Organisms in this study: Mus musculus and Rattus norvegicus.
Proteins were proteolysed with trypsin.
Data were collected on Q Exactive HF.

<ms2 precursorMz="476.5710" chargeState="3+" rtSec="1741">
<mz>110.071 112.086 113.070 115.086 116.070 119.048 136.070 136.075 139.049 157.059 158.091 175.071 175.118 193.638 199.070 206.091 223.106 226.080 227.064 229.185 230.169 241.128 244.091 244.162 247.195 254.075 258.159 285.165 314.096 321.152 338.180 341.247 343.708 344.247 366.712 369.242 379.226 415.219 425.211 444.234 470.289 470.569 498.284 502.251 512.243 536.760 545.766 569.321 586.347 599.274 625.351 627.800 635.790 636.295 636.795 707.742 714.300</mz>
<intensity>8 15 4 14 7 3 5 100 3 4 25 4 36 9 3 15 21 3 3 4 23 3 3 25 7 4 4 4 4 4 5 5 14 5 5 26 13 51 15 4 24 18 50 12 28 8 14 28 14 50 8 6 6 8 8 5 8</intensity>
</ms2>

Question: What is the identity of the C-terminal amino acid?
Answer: Arginine, symbol R.

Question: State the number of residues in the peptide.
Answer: 10 amino acid residues.

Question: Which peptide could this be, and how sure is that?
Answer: [TMT6plex]-REAQDSSSYR
Chance of being right: 99%
Not ruled out: none close

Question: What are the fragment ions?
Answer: y1 at 175.118, y2 at 338.180, y3 at 425.211, y4 at 512.243, y5 at 599.274, y6 at 714.300, b1++ at 193.638, b2++ at 258.159, b3 at 586.347, b5++ at 415.219, b7++ at 502.251, b8++ at 545.766, y1-NH3 at 158.091, y2-NH3 at 321.152, b2-NH3 at 498.284, b3-NH3 at 569.321, b3-NH3++ at 285.165, b8-H2O++ at 536.760, precursor-H2O+++ at 470.569, int. SS-H2O at 157.059, int. SS at 175.071, int. QD at 244.091, immonium R-NH3 at 112.086, immonium Y at 136.075, cleaved tag at 230.169

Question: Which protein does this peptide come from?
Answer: LIM and SH3 domain protein 1 (Lasp1, Q61792, Mus musculus), residues 144 to 153; the same sequence is also encoded elsewhere (other genes: 1).

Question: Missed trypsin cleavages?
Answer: It contains 1, located after R1.

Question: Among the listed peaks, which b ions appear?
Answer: b1, b2, b3, b5, b7 and b8.